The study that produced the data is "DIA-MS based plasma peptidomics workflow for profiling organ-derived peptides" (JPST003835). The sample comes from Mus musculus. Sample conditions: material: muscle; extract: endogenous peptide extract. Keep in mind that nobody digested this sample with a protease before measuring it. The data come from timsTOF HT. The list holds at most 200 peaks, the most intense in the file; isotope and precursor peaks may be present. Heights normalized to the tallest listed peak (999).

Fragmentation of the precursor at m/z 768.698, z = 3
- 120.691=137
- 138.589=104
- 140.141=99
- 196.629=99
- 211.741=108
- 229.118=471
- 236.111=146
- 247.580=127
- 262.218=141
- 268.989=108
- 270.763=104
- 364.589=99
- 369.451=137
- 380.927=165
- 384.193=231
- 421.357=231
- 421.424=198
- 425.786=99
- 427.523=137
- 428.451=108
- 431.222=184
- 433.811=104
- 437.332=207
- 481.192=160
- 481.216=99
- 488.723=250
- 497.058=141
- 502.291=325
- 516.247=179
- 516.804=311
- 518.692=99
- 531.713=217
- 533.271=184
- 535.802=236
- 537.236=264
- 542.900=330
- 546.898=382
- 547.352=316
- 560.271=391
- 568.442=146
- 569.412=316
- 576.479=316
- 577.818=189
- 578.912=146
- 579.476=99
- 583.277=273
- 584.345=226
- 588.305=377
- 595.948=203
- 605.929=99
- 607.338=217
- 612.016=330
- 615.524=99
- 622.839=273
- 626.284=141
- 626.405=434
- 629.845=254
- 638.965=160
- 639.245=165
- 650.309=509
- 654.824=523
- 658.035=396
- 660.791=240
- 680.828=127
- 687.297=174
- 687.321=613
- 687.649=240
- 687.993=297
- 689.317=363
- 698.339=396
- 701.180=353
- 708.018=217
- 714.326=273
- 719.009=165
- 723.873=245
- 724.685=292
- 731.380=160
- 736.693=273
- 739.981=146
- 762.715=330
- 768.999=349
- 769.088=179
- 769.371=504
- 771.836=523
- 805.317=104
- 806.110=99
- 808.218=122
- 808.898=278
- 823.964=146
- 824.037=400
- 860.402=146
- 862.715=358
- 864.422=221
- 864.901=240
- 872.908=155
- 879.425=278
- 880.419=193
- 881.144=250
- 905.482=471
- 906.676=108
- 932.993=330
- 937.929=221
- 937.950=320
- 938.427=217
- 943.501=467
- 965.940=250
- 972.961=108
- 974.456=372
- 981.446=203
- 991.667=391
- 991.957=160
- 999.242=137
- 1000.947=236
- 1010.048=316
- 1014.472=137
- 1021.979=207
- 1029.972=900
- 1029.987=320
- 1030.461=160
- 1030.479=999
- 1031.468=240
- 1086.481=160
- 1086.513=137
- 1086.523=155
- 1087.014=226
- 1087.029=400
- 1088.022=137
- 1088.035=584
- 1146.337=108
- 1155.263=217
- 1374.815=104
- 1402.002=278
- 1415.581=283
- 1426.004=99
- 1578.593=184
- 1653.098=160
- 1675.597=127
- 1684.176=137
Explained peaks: 431.222 (y4); 560.271 (y5); 689.317 (y6); 516.247 (b6); 731.380 (b8); 654.824 (b13^2); 698.339 (b14^2); 872.908 (b17^2); 965.940 (b19^2); 1029.972 (b20^2); 1086.523 (b21^2); 229.118 (y2-17); 1030.479 (b20^2 isotope)
Suggested sequence: SGGSQVKSYGQTKSYGEEGQLN, 90%
Modified residues: none | Theoretical neutral mass: 2303.0666 Da | Share of listed intensity explained: 15% | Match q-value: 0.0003 | Observed mass: 2303.072 Da | Order not fixed by the main ion series: S1-V6, K7-S8, Y9-K13, Y15-G16